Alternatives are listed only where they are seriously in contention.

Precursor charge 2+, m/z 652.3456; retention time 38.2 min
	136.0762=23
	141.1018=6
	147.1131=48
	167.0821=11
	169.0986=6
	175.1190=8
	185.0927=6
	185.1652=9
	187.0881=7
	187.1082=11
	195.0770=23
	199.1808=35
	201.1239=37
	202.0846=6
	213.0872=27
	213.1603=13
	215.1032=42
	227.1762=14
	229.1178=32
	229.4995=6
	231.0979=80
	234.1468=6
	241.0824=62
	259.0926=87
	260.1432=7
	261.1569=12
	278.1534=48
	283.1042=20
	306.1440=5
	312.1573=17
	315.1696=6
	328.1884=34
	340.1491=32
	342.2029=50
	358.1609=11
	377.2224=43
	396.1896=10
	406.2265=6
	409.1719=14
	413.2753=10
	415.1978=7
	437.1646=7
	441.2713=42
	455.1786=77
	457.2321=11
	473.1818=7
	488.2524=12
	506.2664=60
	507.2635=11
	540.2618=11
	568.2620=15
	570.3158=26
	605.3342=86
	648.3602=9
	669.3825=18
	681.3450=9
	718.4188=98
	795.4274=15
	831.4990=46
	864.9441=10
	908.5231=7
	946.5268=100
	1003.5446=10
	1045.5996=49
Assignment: EEVDLLVEVMK, 0.99
Modified residues: none; Mass error: +1.9 ppm; Intensity explained: 78%; Bonds covered: 9 of 10; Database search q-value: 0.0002; Precursor neutral mass: 1302.677 Da; Order taken from the database: none
Labelled peaks:
	136.0762=23 <?>
	141.1018=6 <?>
	147.1131=48 <y1>
	167.0821=11 <?>
	169.0986=6 <?>
	175.1190=8 <?>
	185.0927=6 <?>
	185.1652=9 <LV-CO internal>
	187.0881=7 <?>
	187.1082=11 <VD-CO internal>
	195.0770=23 <?>
	199.1808=35 <LL-CO internal>
	201.1239=37 <EV-CO internal>
	202.0846=6 <?>
	213.0872=27 <?>
	213.1603=13 <LV internal>
	215.1032=42 <VD internal>
	227.1762=14 <LL internal>
	229.1178=32 <EV internal>
	229.4995=6 <?>
	231.0979=80 <a2>
	234.1468=6 <?>
	241.0824=62 <b2-H2O>
	259.0926=87 <b2>
	260.1432=7 <y2-H2O>
	261.1569=12 <?>
	278.1534=48 <y2>
	283.1042=20 <?>
	306.1440=5 <?>
	312.1573=17 <?>
	315.1696=6 <?>
	328.1884=34 <VDL internal>
	340.1491=32 <b3-H2O>
	342.2029=50 <DLL internal>
	358.1609=11 <b3>
	377.2224=43 <y3>
	396.1896=10 <?>
	406.2265=6 <?>
	409.1719=14 <?>
	413.2753=10 <?>
	415.1978=7 <?>
	437.1646=7 <?>
	441.2713=42 <VDLL internal>
	455.1786=77 <b4-H2O>
	457.2321=11 <EVDL internal>
	473.1818=7 <?>
	488.2524=12 <y4-H2O>
	506.2664=60 <y4>
	507.2635=11 <?>
	540.2618=11 <?>
	568.2620=15 <b5-H2O>
	570.3158=26 <?>
	605.3342=86 <y5>
	648.3602=9 <?>
	669.3825=18 <?>
	681.3450=9 <b6-H2O>
	718.4188=98 <y6>
	795.4274=15 <?>
	831.4990=46 <y7>
	864.9441=10 <?>
	908.5231=7 <?>
	946.5268=100 <y8>
	1003.5446=10 <?>
	1045.5996=49 <y9>

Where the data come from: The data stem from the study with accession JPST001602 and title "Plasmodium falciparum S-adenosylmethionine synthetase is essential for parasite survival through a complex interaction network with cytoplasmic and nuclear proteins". Sample details: organism: Plasmodium falciparum; strain: NF54; extract: streptavidin pull-down of biotinylated proteins; method: nanoLC-MS/MS Orbitrap Exploris 480 DDA positive mode. The proteins underwent trypsin digestion. Which fragmentation method? HCD.